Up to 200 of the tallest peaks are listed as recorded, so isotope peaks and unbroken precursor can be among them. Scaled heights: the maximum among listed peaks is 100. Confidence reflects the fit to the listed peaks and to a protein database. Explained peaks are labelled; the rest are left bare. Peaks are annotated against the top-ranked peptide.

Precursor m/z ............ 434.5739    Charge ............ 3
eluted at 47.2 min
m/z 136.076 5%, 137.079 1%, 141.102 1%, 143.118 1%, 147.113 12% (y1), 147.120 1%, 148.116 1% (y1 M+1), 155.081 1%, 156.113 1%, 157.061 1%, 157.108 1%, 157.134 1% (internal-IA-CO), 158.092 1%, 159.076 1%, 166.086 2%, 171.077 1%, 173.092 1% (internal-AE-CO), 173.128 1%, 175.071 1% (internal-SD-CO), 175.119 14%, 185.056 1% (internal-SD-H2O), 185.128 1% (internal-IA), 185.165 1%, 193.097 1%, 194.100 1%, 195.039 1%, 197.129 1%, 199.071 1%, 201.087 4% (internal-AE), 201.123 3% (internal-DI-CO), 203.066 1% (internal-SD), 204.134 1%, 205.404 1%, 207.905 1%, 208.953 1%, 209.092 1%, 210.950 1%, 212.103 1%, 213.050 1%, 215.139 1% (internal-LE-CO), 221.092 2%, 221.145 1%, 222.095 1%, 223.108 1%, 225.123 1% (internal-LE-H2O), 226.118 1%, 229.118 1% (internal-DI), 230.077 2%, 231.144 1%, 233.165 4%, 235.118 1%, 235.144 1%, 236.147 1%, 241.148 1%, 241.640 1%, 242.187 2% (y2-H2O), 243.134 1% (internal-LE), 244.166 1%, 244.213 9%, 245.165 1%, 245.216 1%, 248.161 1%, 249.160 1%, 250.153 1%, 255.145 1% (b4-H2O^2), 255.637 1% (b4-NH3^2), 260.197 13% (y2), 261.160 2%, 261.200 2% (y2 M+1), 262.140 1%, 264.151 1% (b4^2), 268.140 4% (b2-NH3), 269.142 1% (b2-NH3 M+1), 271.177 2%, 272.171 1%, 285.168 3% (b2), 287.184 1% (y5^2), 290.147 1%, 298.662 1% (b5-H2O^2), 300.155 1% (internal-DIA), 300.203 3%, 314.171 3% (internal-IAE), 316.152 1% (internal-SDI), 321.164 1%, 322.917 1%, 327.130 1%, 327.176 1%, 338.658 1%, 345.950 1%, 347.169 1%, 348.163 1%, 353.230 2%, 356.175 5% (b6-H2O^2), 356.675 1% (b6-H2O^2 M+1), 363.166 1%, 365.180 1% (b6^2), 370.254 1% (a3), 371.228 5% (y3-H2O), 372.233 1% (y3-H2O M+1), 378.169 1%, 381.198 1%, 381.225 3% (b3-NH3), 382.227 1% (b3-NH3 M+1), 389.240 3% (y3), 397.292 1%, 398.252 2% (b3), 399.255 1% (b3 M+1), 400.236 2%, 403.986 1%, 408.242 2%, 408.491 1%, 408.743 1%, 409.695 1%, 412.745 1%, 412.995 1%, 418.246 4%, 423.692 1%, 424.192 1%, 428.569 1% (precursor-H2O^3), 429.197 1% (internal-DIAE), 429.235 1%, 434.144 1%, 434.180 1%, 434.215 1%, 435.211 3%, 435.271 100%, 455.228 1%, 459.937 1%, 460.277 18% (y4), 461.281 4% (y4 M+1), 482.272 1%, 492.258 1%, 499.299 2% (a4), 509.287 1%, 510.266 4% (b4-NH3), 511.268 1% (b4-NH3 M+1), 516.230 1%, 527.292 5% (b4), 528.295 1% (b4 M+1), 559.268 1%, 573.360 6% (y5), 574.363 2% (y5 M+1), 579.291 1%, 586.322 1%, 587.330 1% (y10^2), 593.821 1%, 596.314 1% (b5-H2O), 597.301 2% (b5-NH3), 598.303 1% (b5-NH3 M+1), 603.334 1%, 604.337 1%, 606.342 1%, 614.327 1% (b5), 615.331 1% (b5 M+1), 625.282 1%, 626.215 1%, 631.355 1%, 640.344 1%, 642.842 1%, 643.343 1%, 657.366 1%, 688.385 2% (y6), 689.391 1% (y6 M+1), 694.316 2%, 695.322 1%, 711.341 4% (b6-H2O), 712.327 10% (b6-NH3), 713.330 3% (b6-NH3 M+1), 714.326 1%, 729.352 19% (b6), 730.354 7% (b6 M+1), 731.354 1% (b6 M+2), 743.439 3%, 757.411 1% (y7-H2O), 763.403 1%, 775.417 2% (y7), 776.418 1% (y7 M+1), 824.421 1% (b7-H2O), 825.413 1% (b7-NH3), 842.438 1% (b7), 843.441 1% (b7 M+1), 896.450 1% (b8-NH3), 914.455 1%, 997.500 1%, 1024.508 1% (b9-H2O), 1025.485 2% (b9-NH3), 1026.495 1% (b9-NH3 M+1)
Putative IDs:
1. QRLESDIAELK [0.99]
Mods: none; Precursor mass error: +0.9 ppm; Intensity explained: 46%; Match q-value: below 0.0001; Protein match: Myosin heavy chain (EHI_110180, C4LU72); Location: 1690-1700; Taxon: Entamoeba histolytica; Precursor neutral mass: 1300.700 Da; Stretches of unproven order: none

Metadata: The sample was prepared from Entamoeba histolytica HM-1:IMSS. Sample details: strain: HM-1:IMSS; material: trophozoites; genotype: HA-EhRacM overexpression; treatment: DSP crosslinking; medium: BIS medium; extract: anti-HA co-immunoprecipitation eluate. The digestion used trypsin. Acquisition instrument: Orbitrap Fusion Lumos.